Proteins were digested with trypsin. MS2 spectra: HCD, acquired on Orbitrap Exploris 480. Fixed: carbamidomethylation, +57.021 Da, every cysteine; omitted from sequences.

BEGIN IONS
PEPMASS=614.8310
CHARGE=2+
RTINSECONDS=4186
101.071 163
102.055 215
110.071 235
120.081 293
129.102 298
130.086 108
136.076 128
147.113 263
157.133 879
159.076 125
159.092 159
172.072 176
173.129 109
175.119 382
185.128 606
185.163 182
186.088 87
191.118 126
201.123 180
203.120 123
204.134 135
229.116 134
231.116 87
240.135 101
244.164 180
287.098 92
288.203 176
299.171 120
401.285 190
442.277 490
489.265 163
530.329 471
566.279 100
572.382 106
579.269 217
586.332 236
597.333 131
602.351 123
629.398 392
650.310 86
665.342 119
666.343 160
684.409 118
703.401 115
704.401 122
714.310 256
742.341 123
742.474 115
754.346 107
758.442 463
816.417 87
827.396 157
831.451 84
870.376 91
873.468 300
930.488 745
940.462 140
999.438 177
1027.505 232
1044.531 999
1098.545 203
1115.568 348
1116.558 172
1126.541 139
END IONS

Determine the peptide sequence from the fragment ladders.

Precursor m/z = 614.8310, charge = 2+, neutral mass = 1227.647 Da.

y series read C-terminus first; origin at water plus a proton (19.018):
y1 175.119: +156.101 = R
y2 288.203: +113.084 = L/I
y3 401.285: +113.082 = L/I
y4 530.329: +129.044 = E
y5 629.398: +99.069 = V
y6 758.442: +129.044 = E
y7 873.468: +115.026 = D
y8 930.488: +57.020 = G
y9 1044.531: +114.043 = N
y10 1115.568: +71.037 = A
Last y ion to MH+: 113.09 = L/I

The b ions, taken from the N-terminus, build up from a proton (1.007):
b2 185.128: +184.121 = tentatively A + L/I, order unknown
b3 299.171: +114.043 = N

So the match is LANGDEVEIIR, and its mass works out to 1227.646 Da. The mass differences alone cannot distinguish L from I.

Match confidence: 99%
Peak identities:
1044.531 → y9+
157.133 → a2+
930.488 → y8+
185.128 → b2+
530.329 → y4+
758.442 → y6+
629.398 → y5+
175.119 → y1+
1115.568 → y10+
873.468 → y7+
1027.505 → y9-NH3+
102.055 → Imm-E
1098.545 → y10-NH3+
401.285 → y3+
201.123 → int EV-CO
172.072 → int NG
288.203 → y2+
229.116 → int EV
299.171 → b3+
287.098 → int NGD
186.088 → int AN
Looks chimeric with: IHPM[Oxidation]AVVEDGATIGEGVK (3+, m/z 613.65): y1+ 147.113, y5+ 489.265, b5+ 566.279, y6+ 602.351, b6+ 665.342, y7+ 703.401, y9+ 831.451